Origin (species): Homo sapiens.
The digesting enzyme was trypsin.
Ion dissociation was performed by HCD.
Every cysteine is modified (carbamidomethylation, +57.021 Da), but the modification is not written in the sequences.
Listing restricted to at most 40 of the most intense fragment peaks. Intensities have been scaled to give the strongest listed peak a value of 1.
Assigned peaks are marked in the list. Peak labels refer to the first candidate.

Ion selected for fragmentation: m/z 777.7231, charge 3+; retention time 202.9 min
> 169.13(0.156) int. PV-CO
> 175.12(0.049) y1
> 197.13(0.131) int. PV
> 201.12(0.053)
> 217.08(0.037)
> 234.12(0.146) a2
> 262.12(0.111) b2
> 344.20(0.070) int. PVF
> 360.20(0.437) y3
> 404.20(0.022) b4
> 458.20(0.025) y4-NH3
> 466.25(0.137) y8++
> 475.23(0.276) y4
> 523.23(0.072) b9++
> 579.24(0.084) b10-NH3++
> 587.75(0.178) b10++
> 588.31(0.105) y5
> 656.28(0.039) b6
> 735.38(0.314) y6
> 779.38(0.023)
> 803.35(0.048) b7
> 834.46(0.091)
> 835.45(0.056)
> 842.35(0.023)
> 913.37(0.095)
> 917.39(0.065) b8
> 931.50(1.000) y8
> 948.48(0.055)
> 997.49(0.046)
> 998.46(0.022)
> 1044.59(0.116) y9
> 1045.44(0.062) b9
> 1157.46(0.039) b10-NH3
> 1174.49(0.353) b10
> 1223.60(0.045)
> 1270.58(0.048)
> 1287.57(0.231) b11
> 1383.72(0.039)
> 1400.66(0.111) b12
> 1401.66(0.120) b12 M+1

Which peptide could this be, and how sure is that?
NFAADHFNQEILPVFLN[Deamidated]ANR
Probability correct: 0.90
Other possibilities: NFAADHFNQEILPVFLNAN[Deamidated]R (0.10)
The site of the modification is ambiguous.

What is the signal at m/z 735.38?
Peak m/z 735.38 -> y6: the last 6 residues (FLNANR), charge 1+.

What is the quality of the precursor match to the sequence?
Calc. m/z 777.7221, error +1.3 ppm.

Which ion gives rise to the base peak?
The ion y8 gives the peak at m/z 931.50; it corresponds to the last 8 residues (PVFLNANR), charge 1+.